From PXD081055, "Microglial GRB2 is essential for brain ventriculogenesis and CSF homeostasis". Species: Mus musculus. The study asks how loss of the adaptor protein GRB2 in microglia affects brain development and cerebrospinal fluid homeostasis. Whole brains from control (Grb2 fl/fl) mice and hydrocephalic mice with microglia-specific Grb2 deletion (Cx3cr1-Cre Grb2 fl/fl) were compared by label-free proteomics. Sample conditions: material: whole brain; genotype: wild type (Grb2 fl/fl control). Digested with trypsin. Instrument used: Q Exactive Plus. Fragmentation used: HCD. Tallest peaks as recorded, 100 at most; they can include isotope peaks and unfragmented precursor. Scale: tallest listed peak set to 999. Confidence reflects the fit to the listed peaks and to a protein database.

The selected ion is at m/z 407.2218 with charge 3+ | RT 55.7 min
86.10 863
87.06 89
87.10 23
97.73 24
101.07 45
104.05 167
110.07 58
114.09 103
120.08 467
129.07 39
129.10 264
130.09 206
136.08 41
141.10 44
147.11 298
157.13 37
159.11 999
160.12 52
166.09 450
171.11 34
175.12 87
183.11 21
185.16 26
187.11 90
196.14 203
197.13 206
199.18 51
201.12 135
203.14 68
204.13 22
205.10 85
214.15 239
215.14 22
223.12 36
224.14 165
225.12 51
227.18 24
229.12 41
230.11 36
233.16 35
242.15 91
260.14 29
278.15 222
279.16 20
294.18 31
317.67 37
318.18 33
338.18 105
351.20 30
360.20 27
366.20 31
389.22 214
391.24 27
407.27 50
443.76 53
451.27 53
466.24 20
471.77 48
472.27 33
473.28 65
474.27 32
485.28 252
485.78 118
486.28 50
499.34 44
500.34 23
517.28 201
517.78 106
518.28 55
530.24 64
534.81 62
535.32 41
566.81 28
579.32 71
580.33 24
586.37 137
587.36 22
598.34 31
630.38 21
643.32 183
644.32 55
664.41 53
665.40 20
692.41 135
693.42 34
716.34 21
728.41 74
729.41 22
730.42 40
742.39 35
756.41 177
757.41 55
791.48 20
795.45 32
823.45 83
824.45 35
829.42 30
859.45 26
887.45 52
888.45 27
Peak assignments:
147.11  y1 +K
278.15  y2 +M
391.24  y3 +I
730.42  y6 +PEL
443.76  y7++ +R
517.28  y8++ +M(+15.99)
566.81  y9++ +V
187.11  b2 +SV
716.34  b6
829.42  b7 +L
129.10  y1-H2O
130.09  y1-NH3
260.14  y2-H2O
485.28  y8-CH4SO++
534.81  y9-CH4SO++
159.11  a2
530.24  M(+15.99)RPE internal
86.10  Imm-L/I
104.05  Imm-M
87.10  Imm-L/I 13C
160.12  a2 13C
279.16  y2 13C
485.78  y8-CH4SO++ 13C
486.28  y8-CH4SO++ 13C2
517.78  y8++ 13C
518.28  y8++ 13C2
535.32  y9-CH4SO++ 13C
Proposed peptide: SVM(+15.99)RPELIMK
Reliability: 99%
Modified residues: oxidation on M3; Elemental formula: C52H94N14O15S2; Calculated mass: 1218.6465 Da; Precursor error: -2.4 ppm; Share of listed intensity explained: 45%; Cleavages seen: 8 of 9; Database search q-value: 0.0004; Protein match: V-type proton ATPase 16 kDa proteolipid subunit c (Atp6v0c, P63082); Position in protein: 45-54; Taxon: Mus musculus; Cleavage: one end was not made by the enzyme